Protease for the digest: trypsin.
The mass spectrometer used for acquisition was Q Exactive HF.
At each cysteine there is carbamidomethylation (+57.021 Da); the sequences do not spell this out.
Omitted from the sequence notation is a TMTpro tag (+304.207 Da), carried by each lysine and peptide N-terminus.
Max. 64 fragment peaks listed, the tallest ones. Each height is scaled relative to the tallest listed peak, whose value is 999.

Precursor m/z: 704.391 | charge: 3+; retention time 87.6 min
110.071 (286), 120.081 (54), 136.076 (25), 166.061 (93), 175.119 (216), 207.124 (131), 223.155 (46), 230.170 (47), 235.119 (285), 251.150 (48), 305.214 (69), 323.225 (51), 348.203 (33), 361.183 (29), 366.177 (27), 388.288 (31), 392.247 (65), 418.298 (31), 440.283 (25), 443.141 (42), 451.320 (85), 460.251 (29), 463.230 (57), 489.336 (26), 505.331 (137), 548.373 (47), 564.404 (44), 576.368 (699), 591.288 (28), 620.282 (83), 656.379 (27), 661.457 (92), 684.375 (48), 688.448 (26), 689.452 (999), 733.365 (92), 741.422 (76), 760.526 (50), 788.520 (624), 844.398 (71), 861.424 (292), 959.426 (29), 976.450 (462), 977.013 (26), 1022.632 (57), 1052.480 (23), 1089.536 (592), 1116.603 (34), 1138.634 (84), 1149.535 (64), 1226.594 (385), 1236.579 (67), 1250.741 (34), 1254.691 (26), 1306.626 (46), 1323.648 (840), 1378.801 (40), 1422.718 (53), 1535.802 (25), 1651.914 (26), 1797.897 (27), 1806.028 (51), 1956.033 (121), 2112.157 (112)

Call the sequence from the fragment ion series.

Precursor neutral mass is 2110.151 Da (m/z 704.391, charge state 3+).

y series, read from the C-terminus, beginning at water plus a proton (19.018):
y1 175.119: +156.101 = R
y ion 361.183: +186.064 = a gap, perhaps W, or A + D, or E + G
y ion 460.251: +99.068 = V
y ion 620.282: +160.031 = C(+57.02)
y ion 733.365: +113.083 = L/I
y ion 861.424: +128.059 = Q
y ion 976.450: +115.026 = D
y ion 1089.536: +113.086 = L/I
y ion 1226.594: +137.058 = H
y ion 1323.648: +97.054 = P
y ion 1422.718: +99.070 = V
y ion 1535.802: +113.084 = L/I
Remaining mass between the last y ion and MH+: 575.36 = an unresolved gap

Series: b; read from: N-terminus; start: a proton (1.007):
b1 392.247: +391.240 = S with the terminal +304.21
b2 505.331: +113.084 = L/I
b3 576.368: +71.037 = A
b4 689.452: +113.084 = L/I
b5 788.520: +99.068 = V
b7 1022.632: +234.112 = a gap, perhaps A + Y, or F + S, or H + P
b9 1250.741: +228.109 = a gap, perhaps D + L/I, or E + V, or M + P
b10 1378.801: +128.060 = Q
b12 1651.914: +273.113 = a gap, perhaps C(+57.02) + L/I, or S + W

The steps fix SLALVPHLDQLCV(186.064 Da)R, where a mass stands for residues that they leave open. Read L as L or I.

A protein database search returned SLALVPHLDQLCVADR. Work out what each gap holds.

186.064 = AD (calculated 186.064)
Peptide mass: 2110.153 Da (calculated).

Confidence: 0.99
Assigned peaks: 110.071 = imm(H) | 175.119 = y1 | 207.124 = int(PH-CO) | 223.155 = int(HL-CO) | 235.119 = int(PH) | 251.150 = int(HL) | 305.214 = whole tag | 348.203 = int(PHL) | 361.183 = y3 | 366.177 = int(HLD) | 392.247 = b1 | 460.251 = y4 | 463.230 = int(PHLD) | 505.331 = b2 | 548.373 = a3 | 576.368 = b3 | 591.288 = int(PHLDQ) | 620.282 = y5 | 661.457 = a4 | 689.452 = b4 | 733.365 = y6 | 760.526 = a5 | 788.520 = b5 | 844.398 = y7-NH3 | 861.424 = y7 | 959.426 = y8-NH3 | 976.450 = y8 | 1022.632 = b7 | 1089.536 = y9 | 1226.594 = y10 | 1250.741 = b9 | 1306.626 = y11-NH3 | 1323.648 = y11 | 1378.801 = b10 | 1422.718 = y12 | 1535.802 = y13 | 1651.914 = b12